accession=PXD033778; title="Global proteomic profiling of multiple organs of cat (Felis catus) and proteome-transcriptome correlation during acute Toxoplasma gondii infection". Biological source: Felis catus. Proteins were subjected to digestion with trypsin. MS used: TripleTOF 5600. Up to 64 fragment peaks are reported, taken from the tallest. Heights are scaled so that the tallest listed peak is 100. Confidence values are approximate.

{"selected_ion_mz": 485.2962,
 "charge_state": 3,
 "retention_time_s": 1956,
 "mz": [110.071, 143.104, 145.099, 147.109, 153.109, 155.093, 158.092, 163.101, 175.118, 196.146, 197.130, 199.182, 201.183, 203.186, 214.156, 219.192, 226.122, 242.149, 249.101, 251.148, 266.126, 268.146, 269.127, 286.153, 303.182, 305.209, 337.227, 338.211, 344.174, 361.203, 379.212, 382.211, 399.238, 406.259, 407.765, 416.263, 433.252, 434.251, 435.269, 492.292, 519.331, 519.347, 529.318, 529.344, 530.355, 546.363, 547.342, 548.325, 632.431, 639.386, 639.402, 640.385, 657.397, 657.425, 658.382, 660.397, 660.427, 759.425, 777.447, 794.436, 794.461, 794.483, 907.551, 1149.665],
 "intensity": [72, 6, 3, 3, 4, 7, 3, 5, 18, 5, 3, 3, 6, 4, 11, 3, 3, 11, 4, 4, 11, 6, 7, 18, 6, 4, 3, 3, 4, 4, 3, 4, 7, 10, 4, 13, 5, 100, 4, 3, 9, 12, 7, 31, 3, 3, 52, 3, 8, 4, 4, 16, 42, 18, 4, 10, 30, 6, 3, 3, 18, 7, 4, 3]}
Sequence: (+304.21)-ELLHQIIQR (prob. 0.99)
Modifications: an iTRAQ 8-plex tag on the N-terminus
Chemical formula: C58[13C]7H112N19[15N]O17
Monoisotopic mass: 1452.8720 Da
Precursor error: -3.6 ppm
Cleavages seen: 8 of 8
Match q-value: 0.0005
Measured neutral mass: 1452.867 Da
Residues the ladder does not order: none
Assignments: y1+ at 175.118; y2+ at 303.182; y3+ at 416.263; y4+ at 529.344; y5+ at 657.397; y6+ at 794.461; y7+ at 907.551; b1+ at 434.251; b2+ at 547.342; b3+ at 660.427; b4++ at 399.238; b8++ at 640.385; y1-NH3+ at 158.092; y2-NH3+ at 286.153; y6-NH3+ at 777.447; a1+ at 406.259; a2+ at 519.347; a3+ at 632.431; internal-QI-CO at 214.156; internal-QI at 242.149; internal-LH at 251.148; internal-HQ at 266.126; internal-LLHQ at 492.292; immonium H at 110.071